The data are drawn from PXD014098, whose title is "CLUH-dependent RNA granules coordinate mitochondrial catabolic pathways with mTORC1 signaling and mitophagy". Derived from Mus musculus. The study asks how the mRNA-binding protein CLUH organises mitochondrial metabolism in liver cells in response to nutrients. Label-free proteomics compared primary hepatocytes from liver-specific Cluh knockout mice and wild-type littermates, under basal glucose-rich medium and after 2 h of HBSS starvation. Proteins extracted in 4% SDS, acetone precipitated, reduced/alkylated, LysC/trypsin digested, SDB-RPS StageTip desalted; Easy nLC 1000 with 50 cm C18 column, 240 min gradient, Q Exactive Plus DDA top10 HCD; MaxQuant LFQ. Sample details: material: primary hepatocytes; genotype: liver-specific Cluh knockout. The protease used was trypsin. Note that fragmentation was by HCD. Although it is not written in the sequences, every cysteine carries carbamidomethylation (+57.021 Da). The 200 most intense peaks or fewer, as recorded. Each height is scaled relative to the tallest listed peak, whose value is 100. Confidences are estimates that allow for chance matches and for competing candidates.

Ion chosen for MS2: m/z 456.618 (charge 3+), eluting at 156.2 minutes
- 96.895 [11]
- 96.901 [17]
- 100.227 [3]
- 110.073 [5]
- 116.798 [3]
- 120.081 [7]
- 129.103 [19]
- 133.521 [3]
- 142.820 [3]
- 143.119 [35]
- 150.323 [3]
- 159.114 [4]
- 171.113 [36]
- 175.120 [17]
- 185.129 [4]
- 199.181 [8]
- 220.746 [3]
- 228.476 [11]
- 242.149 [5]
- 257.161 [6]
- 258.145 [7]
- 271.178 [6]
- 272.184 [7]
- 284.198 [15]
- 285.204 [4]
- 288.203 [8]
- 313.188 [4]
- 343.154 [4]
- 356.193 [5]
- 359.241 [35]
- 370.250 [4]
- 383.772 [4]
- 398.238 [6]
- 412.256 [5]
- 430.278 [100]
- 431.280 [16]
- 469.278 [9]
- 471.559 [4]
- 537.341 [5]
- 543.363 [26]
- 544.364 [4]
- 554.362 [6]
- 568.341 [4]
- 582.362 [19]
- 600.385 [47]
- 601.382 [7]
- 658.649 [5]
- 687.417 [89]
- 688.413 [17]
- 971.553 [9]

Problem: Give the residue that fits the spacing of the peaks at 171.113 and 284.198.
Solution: The gap equals 113.085 and corresponds to leucine or isoleucine (L/I), which has a residue mass of 113.084.

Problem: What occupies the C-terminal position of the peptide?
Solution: Arginine, symbol R.

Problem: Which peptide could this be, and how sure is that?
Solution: VAIIGAGVSGLAAIR
Probability: 99%
Next best: n/a

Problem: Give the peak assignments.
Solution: 430.278 (y(4)), 687.417 (y(7)), 600.385 (y(6)), 171.113 (b(2)), 143.119 (a(2)), 359.241 (y(3)), 543.363 (y(5)), 582.362 (b(7)), 175.120 (y(1)), 431.280 (y(4) iso1), 284.198 (b(3)), 288.203 (y(2)), 272.184 (y(5)(2+)), 258.145 (int(SGL)), 271.178 (y(2)-NH3), 242.149 (int(IGA)), 185.129 (int(AI)), 313.188 (int(GLAA)), 544.364 (y(5) iso1), 285.204 (b(3) iso1)

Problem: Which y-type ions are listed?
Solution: y1, y2, y3, y4, y5, y6 and y7.

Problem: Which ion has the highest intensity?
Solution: At m/z 430.278: y(4), corresponding to the last 4 residues (AAIR), charge 1+.

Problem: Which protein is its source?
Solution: Flavin-containing monooxygenase 3 (Fmo3, P97501), residues 5 to 19.